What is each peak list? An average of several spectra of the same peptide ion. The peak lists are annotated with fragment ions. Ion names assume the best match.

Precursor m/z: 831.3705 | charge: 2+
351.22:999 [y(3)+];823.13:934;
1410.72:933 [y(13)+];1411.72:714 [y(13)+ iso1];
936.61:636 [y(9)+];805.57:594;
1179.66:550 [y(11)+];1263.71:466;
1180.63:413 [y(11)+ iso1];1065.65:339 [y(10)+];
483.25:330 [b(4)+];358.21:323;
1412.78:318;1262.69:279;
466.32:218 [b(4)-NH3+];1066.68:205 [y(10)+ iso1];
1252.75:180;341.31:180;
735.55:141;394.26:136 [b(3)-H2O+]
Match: NHC(cam)ANETAQDGLGFK (good, 90%)
Modifications: carbamidomethylation on C3; Backbone bonds with an ion: 5 of 14

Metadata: Sample organism: Zea mays. Acquired with HCD fragmentation. Fragment masses are of low resolution, good to about 0.5 m/z.